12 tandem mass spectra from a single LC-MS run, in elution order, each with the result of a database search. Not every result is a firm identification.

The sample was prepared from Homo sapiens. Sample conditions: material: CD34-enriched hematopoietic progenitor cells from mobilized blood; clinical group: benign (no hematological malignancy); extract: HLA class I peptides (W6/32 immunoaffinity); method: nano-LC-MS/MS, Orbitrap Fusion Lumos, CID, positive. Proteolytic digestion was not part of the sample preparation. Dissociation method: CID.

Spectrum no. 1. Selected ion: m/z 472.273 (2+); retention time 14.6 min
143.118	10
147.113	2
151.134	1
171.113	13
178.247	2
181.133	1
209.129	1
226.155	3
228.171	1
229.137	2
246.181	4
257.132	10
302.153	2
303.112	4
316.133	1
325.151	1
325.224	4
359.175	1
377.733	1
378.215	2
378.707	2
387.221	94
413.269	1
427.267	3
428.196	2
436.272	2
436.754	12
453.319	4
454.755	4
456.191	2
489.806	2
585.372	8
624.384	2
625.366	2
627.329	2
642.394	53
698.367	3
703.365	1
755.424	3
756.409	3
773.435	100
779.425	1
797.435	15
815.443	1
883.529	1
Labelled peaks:
ion	m/z
a2	143.118
y1	147.113
b2	171.113
internal PK	226.155
y2-H2O	228.171
y2	246.181
b3	302.153
internal MGN	303.112
internal PKV	325.224
b4	359.175
y7-NH3^2+	378.707
y7^2+	387.221
y8^2+	436.754
y4-H2O	453.319
b5-NH3	456.191
y5	585.372
y6-NH3	625.366
y6	642.394
b7	698.367
y7-NH3	756.409
y7	773.435
b8-H2O	779.425
b8	797.435
Candidate sequences:
- AVMGNPKVK	very high
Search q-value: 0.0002

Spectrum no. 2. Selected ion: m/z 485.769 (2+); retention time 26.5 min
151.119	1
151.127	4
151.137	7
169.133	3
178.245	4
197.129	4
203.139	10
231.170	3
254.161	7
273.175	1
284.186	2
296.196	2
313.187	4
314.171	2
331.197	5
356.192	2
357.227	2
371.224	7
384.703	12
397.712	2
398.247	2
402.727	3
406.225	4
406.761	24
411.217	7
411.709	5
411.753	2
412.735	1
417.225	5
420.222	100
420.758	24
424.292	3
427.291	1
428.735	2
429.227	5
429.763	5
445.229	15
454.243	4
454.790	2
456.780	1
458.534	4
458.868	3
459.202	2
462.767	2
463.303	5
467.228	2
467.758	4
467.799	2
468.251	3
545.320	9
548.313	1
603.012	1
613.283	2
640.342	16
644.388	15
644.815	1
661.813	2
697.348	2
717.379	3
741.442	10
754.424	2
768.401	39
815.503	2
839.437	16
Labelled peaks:
ion	m/z
y2	203.139
b2	254.161
y3-H2O	313.187
y3-NH3	314.171
y3	331.197
internal GVQA	356.192
b7^2+	384.703
b8-H2O^2+	411.217
b8-NH3^2+	411.709
b8^2+	420.222
b4-NH3	467.228
b6	640.342
y7	717.379
b7	768.401
b8	839.437
Candidate sequences:
- RPTEGVQAL	very high
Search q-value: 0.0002

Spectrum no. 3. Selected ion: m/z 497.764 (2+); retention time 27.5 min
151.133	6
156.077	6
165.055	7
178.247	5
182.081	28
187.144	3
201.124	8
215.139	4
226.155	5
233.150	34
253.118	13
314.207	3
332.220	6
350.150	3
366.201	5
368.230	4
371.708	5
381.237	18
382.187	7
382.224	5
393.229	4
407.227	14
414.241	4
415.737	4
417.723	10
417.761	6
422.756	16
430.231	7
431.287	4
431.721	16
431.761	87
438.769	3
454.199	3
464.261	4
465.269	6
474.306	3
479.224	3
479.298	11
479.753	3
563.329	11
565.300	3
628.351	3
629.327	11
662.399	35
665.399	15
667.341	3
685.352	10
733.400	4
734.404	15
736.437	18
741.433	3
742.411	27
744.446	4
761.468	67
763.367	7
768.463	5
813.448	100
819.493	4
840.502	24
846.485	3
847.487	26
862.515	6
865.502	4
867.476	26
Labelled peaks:
ion	m/z
y1	182.081
y2	253.118
y3	366.201
b7^2+	371.708
b8^2+	407.227
b4	430.231
y5	565.300
b6	629.327
b7	742.411
b8	813.448
Candidate sequences:
- KTAEAQLAY	very high
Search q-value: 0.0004
Probably co-isolated: KPTHVVVTL, charge 2, m/z 497.31; its peaks: b2 226.155, y2 233.150, y3 332.220, y4 431.287, b4 464.261, b5 563.329, b6 662.399, b7 761.468, y7 768.463, b8 862.515

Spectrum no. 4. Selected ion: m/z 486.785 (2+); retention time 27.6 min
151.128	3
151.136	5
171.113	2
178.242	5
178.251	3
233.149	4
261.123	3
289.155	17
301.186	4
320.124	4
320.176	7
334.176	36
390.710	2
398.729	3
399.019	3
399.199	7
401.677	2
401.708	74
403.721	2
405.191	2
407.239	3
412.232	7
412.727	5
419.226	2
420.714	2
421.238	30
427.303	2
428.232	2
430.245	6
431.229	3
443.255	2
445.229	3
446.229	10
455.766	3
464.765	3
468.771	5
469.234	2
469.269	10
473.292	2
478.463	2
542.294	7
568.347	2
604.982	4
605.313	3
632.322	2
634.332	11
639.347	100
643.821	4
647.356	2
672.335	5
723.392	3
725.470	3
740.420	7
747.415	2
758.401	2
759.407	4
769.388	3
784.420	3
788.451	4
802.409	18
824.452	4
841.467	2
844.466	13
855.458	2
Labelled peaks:
ion	m/z
y2	233.149
b7-H2O^2+	412.232
b7-NH3^2+	412.727
y3	419.226
b7^2+	421.238
b6-NH3	723.392
b6	740.420
y6	747.415
b7	841.467
y7	844.466
Candidate sequences:
- KPRATWTL	high
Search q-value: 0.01
Probably co-isolated: GIYPPGSPGK, charge 2, m/z 486.76; its peaks: b2 171.113, y3 301.186, b3 334.176, b4 431.229, y6 542.294, y7 639.347, b7 672.335, b8 769.388, y8 802.409

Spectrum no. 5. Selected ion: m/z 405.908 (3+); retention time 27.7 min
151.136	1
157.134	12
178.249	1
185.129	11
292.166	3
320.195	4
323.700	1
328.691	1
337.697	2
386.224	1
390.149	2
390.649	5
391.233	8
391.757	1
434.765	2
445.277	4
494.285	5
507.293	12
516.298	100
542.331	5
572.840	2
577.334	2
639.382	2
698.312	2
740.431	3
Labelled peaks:
ion	m/z
a2	157.134
b2	185.129
internal YK	292.166
y6^2+	320.195
b6-H2O^2+	328.691
b6^2+	337.697
b7^2+	386.224
y8^2+	434.765
y4	445.277
y9-H2O^2+	507.293
y9^2+	516.298
y5	542.331
y10^2+	572.840
b5	577.334
y6	639.382
y7	740.431
Candidate sequences:
- AIYKTPPGIQK	very high
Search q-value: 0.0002

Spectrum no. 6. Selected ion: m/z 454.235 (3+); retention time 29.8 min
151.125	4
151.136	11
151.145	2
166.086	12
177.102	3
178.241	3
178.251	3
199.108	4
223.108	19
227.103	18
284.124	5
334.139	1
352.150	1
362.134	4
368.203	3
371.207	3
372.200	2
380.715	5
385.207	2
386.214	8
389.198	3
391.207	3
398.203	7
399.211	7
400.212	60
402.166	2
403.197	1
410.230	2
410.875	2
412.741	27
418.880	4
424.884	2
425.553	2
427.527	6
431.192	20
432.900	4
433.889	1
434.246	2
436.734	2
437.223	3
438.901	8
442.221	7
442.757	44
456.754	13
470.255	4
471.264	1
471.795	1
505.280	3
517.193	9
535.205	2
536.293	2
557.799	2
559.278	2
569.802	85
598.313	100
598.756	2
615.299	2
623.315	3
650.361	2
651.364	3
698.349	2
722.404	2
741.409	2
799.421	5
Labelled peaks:
ion	m/z
y1	166.086
internal PE-CO	199.108
y2	223.108
internal PE	227.103
internal PEG	284.124
y3-H2O	334.139
y3	352.150
b7-H2O^2+	391.207
b7^2+	400.212
y4-H2O	431.192
b8^2+	456.754
b9^2+	505.280
b10^2+	569.802
b11^2+	598.313
b7	799.421
Candidate sequences:
- RPRSSSQIPEGF	high
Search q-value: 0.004

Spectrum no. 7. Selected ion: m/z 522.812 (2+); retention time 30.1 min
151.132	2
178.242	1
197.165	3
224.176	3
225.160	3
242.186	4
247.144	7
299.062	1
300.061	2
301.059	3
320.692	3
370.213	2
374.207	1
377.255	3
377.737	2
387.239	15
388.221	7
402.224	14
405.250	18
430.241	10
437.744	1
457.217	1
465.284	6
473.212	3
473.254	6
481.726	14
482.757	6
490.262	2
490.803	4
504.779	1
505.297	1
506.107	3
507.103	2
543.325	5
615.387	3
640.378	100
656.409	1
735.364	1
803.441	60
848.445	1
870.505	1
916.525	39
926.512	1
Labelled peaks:
ion	m/z
b2-H2O	224.176
b2-NH3	225.160
b2	242.186
y6^2+	320.692
internal LYP	374.207
a3	377.255
b3-H2O	387.239
b3-NH3	388.221
y7^2+	402.224
b3	405.250
y4	430.241
y5	543.325
b5	615.387
y6	640.378
y7	803.441
b8	870.505
y8	916.525
Candidate sequences:
- KLYPLPSAR	high
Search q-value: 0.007

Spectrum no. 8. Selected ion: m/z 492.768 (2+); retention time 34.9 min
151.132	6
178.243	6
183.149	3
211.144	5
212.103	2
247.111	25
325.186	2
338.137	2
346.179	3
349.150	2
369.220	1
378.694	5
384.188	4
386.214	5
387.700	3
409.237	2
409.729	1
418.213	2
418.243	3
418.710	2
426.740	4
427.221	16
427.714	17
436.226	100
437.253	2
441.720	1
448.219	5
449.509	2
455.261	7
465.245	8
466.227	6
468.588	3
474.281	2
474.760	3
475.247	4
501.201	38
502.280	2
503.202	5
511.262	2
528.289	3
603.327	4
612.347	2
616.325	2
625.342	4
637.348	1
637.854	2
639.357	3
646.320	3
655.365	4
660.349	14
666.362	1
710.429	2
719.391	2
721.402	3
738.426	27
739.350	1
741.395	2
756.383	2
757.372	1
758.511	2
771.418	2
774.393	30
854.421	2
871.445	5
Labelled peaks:
ion	m/z
a2	183.149
b2	211.144
internal PN	212.103
y2	247.111
b3	325.186
y3	346.179
y7-H2O^2+	378.694
y7^2+	387.700
b8-H2O^2+	409.237
b8-NH3^2+	409.729
b8^2+	418.243
y8-H2O^2+	427.221
y8-NH3^2+	427.714
y8^2+	436.226
b5-H2O	465.245
b5-NH3	466.227
y4	502.280
y5	603.327
internal PNGTRV	625.342
b6	639.357
y6	660.349
a7	710.429
b7-NH3	721.402
b7	738.426
y7-H2O	756.383
y7-NH3	757.372
y7	774.393
y8-NH3	854.421
y8	871.445
Candidate sequences:
- LPNGTRVPM	very high
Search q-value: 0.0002

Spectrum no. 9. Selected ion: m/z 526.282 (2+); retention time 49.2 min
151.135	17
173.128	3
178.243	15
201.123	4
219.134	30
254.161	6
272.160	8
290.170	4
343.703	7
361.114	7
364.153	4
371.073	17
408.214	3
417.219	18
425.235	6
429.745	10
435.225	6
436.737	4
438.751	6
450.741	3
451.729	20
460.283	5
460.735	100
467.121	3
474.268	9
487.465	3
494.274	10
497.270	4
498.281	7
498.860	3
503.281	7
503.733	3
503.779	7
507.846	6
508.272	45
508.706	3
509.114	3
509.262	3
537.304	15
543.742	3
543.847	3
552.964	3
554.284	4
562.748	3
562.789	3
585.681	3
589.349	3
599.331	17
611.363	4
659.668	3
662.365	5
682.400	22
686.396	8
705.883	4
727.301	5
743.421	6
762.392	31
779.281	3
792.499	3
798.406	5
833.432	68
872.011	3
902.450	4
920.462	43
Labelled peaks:
ion	m/z
y2-H2O	201.123
y2	219.134
b2	254.161
y3-H2O	272.160
y3	290.170
b7-H2O^2+	408.214
b7^2+	417.219
y4-H2O	435.225
b8-H2O^2+	451.729
b8^2+	460.735
b4	498.281
y5	554.284
b5	599.331
b6	762.392
y7	798.406
b7	833.432
b8-H2O	902.450
b8	920.462
Candidate sequences:
- RPPFTYASL	very high
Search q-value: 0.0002

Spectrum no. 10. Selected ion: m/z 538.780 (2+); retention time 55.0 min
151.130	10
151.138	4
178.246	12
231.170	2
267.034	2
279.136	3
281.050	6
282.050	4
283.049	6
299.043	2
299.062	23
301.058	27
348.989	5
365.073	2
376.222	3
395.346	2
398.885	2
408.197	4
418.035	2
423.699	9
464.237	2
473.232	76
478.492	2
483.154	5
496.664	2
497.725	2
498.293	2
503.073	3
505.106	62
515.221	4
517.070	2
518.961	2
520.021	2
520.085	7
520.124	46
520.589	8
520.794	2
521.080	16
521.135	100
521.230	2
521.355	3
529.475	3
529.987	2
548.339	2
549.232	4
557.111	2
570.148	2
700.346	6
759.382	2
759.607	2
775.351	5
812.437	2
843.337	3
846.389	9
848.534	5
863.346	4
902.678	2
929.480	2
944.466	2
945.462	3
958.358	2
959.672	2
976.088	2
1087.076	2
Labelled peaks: none
Candidate sequences: not identified

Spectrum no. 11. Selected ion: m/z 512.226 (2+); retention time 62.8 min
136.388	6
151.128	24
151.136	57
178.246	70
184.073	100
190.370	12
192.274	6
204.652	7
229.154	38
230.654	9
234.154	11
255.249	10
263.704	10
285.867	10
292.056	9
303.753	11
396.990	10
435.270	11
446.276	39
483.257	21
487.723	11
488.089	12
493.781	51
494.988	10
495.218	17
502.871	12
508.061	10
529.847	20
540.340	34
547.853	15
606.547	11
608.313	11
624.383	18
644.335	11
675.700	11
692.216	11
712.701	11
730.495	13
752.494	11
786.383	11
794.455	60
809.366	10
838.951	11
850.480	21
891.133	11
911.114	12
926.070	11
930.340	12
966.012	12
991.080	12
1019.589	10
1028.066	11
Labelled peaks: none
Candidate sequences: unknown

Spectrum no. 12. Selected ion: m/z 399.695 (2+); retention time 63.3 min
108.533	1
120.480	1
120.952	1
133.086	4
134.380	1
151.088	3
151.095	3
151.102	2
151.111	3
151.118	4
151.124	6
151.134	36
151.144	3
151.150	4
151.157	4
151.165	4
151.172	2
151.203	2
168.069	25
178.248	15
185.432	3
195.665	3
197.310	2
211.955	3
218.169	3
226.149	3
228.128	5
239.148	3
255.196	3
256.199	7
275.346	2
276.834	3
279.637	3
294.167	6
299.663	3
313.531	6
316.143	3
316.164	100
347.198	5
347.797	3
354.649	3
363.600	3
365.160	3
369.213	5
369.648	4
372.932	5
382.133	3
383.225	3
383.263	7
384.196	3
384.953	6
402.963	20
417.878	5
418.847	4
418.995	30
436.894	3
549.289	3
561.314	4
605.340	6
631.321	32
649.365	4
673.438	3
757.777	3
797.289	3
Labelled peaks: none
Candidate sequences: unknown